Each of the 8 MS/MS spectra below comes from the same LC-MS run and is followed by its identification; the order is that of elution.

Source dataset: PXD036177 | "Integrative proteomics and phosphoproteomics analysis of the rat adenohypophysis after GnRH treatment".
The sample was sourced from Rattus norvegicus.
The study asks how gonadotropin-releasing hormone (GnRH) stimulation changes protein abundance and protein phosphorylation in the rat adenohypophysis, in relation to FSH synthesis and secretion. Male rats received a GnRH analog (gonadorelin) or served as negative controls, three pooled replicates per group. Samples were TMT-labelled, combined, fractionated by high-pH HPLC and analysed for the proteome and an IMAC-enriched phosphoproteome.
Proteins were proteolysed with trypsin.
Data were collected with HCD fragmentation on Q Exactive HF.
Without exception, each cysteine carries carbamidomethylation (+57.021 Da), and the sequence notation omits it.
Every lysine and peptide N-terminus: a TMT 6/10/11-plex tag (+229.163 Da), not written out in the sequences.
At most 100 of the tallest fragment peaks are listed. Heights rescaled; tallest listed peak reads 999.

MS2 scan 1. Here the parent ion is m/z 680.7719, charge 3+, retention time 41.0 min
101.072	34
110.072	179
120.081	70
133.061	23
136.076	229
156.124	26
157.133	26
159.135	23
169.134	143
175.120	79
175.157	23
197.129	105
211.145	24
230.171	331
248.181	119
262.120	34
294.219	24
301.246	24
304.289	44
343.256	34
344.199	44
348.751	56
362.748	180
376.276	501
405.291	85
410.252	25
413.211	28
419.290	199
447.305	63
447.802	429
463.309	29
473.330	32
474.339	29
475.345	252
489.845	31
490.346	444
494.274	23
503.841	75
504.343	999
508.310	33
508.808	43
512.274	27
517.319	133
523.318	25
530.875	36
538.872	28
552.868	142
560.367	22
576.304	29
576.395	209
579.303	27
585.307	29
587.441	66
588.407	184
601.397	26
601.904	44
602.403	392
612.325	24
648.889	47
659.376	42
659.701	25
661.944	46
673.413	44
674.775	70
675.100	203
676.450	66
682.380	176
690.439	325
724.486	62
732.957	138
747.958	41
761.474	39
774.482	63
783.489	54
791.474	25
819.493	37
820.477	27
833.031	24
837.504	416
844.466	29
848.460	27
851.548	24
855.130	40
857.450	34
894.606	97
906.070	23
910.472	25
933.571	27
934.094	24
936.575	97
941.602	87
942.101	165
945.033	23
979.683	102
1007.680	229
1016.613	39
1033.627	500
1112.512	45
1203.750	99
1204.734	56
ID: KHLGLPVFNTVK (0.99)
Modified residues: only the fixed ones | Calculated mass: 2039.2864 Da | Explained intensity: 68% | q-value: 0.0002 | Residues the ladder does not order: none
Matched peaks: immonium H at 110.072, immonium F at 120.081, int(PV-CO) at 169.134, int(PV) at 197.129, int(LP) at 211.145, intact tag at 230.171, int(FN) at 262.120, b1^2+ at 294.219, int(PVF) at 344.199, b2^2+ at 362.748, y1 at 376.276, y5-H2O^2+ at 410.252, b3^2+ at 419.290, b4^2+ at 447.802, y2 at 475.345, b5^2+ at 504.343, y7-H2O^2+ at 508.310, y7-NH3^2+ at 508.808, y7^2+ at 517.319, b6^2+ at 552.868, y3 at 576.395, b7^2+ at 602.403, y4-NH3 at 673.413, parent-H2O^3+ at 674.775, parent-NH3^3+ at 675.100, y4 at 690.439, b2 at 724.486, b9^2+ at 732.957, b10-H2O^2+ at 774.482, b10^2+ at 783.489, y5-H2O at 819.493, y5-NH3 at 820.477, b11^2+ at 833.031, y5 at 837.504, b4 at 894.606, y6 at 936.575, a5 at 979.683, b5 at 1007.680, y7-NH3 at 1016.613, y7 at 1033.627, y9 at 1203.750

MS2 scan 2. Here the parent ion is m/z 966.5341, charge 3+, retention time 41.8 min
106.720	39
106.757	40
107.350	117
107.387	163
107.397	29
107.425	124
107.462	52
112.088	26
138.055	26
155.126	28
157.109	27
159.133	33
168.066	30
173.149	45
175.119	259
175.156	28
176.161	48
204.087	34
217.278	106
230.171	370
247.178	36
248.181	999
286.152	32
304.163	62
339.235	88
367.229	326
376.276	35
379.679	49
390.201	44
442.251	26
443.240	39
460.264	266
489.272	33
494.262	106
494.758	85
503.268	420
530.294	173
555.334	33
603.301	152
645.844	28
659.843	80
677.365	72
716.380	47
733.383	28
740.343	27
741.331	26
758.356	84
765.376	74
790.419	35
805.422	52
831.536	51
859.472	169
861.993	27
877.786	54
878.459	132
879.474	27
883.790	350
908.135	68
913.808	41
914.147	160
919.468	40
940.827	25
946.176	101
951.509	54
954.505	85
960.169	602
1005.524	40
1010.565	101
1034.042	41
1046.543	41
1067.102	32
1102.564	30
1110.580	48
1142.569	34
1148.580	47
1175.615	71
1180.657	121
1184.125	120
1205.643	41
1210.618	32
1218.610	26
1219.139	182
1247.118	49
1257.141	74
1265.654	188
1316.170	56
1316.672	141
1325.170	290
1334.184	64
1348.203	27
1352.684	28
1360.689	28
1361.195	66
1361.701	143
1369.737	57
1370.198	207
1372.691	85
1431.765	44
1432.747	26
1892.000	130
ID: CVFELPAENAKPHDVEINK (0.90)
Modified residues: only the fixed ones | Calculated mass: 2896.5725 Da | Explained intensity: 13% | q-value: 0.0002 | Residues the ladder does not order: F3-E4, P6-A7, N9-A10, P12-D14, V15-N18
Matched peaks: intact tag at 230.171, y1 at 376.276, b1 at 390.201, b2 at 489.272, b4 at 765.376, b11^2+ at 859.472, y11^2+ at 861.993, b5 at 878.459, y14^2+ at 1010.565, b14^2+ at 1034.042, b7 at 1046.543, y15^2+ at 1067.102, b8 at 1175.615, y8 at 1180.657, b10 at 1360.689

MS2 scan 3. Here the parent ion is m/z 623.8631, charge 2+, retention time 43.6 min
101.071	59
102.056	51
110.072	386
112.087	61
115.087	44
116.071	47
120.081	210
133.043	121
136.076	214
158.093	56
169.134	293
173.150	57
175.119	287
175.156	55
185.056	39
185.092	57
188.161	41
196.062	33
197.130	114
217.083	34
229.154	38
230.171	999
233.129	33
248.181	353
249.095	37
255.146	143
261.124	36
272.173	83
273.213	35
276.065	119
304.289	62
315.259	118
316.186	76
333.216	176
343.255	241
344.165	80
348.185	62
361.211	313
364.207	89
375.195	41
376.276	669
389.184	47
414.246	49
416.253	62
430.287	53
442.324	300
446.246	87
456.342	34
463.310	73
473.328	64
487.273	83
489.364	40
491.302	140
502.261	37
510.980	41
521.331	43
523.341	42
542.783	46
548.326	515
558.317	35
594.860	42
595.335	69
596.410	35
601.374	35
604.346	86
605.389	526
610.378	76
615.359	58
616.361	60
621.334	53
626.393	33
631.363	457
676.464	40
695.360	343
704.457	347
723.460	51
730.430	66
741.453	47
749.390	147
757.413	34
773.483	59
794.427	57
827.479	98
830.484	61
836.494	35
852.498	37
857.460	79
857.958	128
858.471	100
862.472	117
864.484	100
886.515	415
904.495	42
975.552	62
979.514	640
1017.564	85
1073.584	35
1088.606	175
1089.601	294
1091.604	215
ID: MPYQILPR (0.99)
Modified residues: only the fixed ones | Calculated mass: 1245.7107 Da | Explained intensity: 25% | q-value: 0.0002 | Residues the ladder does not order: P2-Y3
Matched peaks: immonium Q at 101.071, immonium R-NH3 at 112.087, immonium Y at 136.076, y1-NH3 at 158.093, y1 at 175.119, intact tag at 230.171, y2-NH3 at 255.146, y2 at 272.173, a1 at 333.216, b1 at 361.211, parent-NH3^2+ at 615.359, b3 at 621.334, y5 at 626.393, b4 at 749.390, b5 at 862.472, y7 at 886.515, b6 at 975.552

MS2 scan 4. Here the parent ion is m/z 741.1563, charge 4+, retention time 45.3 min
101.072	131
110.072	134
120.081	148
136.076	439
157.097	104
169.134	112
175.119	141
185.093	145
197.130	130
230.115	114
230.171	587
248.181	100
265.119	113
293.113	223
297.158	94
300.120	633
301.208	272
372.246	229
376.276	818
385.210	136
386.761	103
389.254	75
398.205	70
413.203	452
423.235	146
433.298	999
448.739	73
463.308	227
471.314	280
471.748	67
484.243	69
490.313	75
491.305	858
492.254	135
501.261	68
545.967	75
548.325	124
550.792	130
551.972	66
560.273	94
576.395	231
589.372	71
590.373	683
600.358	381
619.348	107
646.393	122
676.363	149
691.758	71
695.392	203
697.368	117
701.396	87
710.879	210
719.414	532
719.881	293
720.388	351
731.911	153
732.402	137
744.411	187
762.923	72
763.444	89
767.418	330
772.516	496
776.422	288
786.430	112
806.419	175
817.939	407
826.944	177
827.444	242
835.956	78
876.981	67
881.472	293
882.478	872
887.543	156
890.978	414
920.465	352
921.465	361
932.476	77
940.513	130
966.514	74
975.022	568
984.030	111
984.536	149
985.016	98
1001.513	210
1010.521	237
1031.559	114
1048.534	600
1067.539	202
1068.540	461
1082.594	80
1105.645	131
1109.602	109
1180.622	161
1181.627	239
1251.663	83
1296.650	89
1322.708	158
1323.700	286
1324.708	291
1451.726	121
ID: NTALETLHQNSITQVSIYEVDK (0.99)
Modified residues: only the fixed ones | Calculated mass: 2960.5861 Da | Explained intensity: 41% | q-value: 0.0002 | Residues the ladder does not order: N1-Q9
Matched peaks: immonium Q at 101.072, immonium H at 110.072, immonium Y at 136.076, intact tag at 230.171, y1 at 376.276, y2 at 491.305, y3 at 590.373, b9^2+ at 619.348, b10^2+ at 676.363, y10-NH3^2+ at 697.368, y4-H2O at 701.396, b11-H2O^2+ at 710.879, y4 at 719.414, b11^2+ at 719.881, b11^2+ isotope at 720.388, b12-H2O^2+ at 767.418, b12^2+ at 776.422, b13-H2O^2+ at 817.939, b13^2+ at 826.944, b13^2+ isotope at 827.444, y5 at 882.478, b14^2+ at 890.978, b15^2+ at 940.513, b16-H2O^2+ at 975.022, b16^2+ at 984.030, b16^2+ isotope at 984.536, b17-H2O^2+ at 1031.559, y7 at 1082.594
Probably mixed in: AAAATETSSVFADPVISK (3+, m/z 741.75): b2 at 372.246, y2 at 463.308, y3 at 576.395, b6 at 744.411, y5 at 772.516, y6 at 887.543, y8 at 1105.645, b13 at 1451.726

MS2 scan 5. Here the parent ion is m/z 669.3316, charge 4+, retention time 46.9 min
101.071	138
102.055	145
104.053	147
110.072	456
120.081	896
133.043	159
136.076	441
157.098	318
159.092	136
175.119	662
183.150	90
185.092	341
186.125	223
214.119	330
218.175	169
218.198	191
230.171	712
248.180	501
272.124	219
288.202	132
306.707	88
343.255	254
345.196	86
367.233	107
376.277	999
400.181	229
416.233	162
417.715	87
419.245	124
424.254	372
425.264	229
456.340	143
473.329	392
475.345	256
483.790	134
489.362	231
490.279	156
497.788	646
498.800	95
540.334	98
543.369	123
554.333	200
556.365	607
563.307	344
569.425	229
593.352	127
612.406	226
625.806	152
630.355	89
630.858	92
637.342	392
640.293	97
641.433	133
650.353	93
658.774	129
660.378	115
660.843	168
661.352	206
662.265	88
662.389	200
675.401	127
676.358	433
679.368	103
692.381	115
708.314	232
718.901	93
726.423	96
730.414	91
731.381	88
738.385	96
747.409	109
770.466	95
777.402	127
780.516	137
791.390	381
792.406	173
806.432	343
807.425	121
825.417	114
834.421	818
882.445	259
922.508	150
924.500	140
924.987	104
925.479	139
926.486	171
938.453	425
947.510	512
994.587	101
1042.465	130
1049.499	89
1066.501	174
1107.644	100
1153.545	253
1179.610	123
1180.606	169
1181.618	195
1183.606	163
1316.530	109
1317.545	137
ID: DFAVDGLVNVVGGCCGSTPDHIR (0.98)
Modified residues: only the fixed ones | Calculated mass: 2673.2842 Da | Explained intensity: 32% | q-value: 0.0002 | Residues the ladder does not order: F2-A3, V4-D5, V8-V10, G12-C14, P19-D20
Matched peaks: immonium H at 110.072, immonium F at 120.081, immonium C(cam) at 133.043, y1 at 175.119, int(VGG) at 214.119, intact tag at 230.171, int(VDG) at 272.124, y2 at 288.202, b1 at 345.196, y3 at 425.264, b3 at 563.307, y5 at 637.342, y12^2+ at 658.774, y13^2+ at 708.314, y6 at 738.385, b5 at 777.402, y7-H2O at 807.425, y7 at 825.417, b6 at 834.421, y8 at 882.445, b7 at 947.510, y9 at 1042.465, y12 at 1316.530

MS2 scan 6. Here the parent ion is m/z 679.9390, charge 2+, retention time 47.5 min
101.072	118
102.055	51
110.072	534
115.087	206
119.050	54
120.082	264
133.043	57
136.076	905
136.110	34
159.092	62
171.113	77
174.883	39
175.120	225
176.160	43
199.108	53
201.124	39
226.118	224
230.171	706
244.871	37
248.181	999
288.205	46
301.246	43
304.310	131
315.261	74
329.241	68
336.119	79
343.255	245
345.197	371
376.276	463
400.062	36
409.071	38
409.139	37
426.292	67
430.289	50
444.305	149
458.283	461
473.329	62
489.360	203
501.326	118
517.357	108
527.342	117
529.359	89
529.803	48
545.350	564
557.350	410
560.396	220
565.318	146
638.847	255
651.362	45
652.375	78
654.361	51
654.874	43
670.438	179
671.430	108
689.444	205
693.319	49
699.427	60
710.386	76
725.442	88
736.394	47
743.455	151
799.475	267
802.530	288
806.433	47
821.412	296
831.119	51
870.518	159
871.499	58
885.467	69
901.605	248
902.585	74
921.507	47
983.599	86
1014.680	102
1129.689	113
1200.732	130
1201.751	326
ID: DLVIEALK (0.99)
Modified residues: only the fixed ones | Calculated mass: 1357.8586 Da | Explained intensity: 36% | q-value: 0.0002 | Residues the ladder does not order: none
Matched peaks: immonium E at 102.055, intact tag at 230.171, b1 at 345.197, y1 at 376.276, a2 at 430.289, b2 at 458.283, y2 at 489.360, a3 at 529.359, b3 at 557.350, y3 at 560.396, b4 at 670.438, parent-NH3^2+ at 671.430, y4 at 689.444, b5 at 799.475, y5 at 802.530, b6 at 870.518, y6 at 901.605, b7 at 983.599, y7 at 1014.680

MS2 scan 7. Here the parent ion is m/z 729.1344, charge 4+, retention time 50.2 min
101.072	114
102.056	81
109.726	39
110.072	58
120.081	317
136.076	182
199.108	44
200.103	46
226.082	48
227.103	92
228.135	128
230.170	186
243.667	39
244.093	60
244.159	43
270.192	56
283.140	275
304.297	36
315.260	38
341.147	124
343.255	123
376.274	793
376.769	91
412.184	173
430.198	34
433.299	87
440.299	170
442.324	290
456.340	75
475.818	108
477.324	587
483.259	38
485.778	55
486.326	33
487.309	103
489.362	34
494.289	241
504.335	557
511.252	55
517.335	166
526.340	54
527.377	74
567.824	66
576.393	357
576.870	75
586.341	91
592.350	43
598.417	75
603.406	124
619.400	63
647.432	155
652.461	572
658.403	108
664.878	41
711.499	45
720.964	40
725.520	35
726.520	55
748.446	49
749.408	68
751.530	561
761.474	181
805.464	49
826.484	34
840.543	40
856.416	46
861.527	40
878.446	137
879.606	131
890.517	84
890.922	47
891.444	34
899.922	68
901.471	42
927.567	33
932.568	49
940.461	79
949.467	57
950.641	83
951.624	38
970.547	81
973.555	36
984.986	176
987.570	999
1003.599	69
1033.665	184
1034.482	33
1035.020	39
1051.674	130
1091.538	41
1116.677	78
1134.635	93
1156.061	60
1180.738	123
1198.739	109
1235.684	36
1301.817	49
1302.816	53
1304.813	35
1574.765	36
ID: ENLYEYGESFIHSVAVNEVQK (0.99)
Modified residues: only the fixed ones | Calculated mass: 2912.4962 Da | Explained intensity: 28% | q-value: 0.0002 | Residues the ladder does not order: E1-L3, Y6-I11, V16-N17
Matched peaks: immonium Q at 101.072, immonium E at 102.056, immonium H at 110.072, immonium F at 120.081, immonium Y at 136.076, intact tag at 230.170, y2-NH3^2+ at 244.159, y1 at 376.274, y2-H2O at 486.326, y2-NH3 at 487.309, y2 at 504.335, b3 at 586.341, y3 at 603.406, b4 at 749.408, b12^2+ at 856.416, b5 at 878.446, b13-H2O^2+ at 890.922, b13^2+ at 899.922, b14-H2O^2+ at 940.461, b14^2+ at 949.467, b15^2+ at 984.986, b17^2+ at 1091.538, b18^2+ at 1156.061, b11 at 1574.765
Probably mixed in: LVPLVQATFPENAVTK (3+, m/z 729.11): b2 at 442.324, y2 at 477.324, y3 at 576.393, y4 at 647.432, b4 at 652.461, b5 at 751.530, y5 at 761.474, y6 at 890.517, y7 at 987.570, b8 at 1051.674, y8 at 1134.635, b9 at 1198.739, y9 at 1235.684

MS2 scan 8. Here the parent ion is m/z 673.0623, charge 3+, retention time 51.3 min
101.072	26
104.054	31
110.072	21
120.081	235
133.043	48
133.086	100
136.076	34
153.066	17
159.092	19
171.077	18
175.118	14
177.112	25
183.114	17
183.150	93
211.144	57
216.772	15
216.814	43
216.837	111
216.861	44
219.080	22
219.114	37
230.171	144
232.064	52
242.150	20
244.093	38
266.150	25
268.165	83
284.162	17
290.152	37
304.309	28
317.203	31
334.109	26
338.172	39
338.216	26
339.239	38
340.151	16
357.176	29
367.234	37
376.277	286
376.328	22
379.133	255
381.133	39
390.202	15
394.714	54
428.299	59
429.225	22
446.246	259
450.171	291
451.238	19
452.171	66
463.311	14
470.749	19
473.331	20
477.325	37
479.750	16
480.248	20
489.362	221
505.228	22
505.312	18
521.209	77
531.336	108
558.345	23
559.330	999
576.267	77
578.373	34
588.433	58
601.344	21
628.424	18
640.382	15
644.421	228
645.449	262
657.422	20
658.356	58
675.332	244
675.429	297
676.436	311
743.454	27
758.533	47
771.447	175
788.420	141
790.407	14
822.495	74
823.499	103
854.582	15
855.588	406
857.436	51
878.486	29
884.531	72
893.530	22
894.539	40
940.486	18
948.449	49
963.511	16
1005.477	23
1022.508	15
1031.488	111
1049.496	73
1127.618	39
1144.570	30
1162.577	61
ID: CDAVLCTLPLGVLK (0.99)
Modified residues: only the fixed ones | Calculated mass: 2016.1517 Da | Explained intensity: 31% | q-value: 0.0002 | Residues the ladder does not order: none
Matched peaks: immonium C(cam) at 133.043, intact tag at 230.171, int(PLG) at 268.165, int(PLGV) at 367.234, y1 at 376.277, b1 at 390.202, y6^2+ at 428.299, y2 at 489.362, b2 at 505.228, b3 at 576.267, y3 at 588.433, y4-NH3 at 628.424, y4 at 645.449, b4 at 675.332, y5 at 758.533, b5 at 788.420, y6 at 855.588, b6 at 948.449, b7-H2O at 1031.488, b7 at 1049.496, b8-H2O at 1144.570, b8 at 1162.577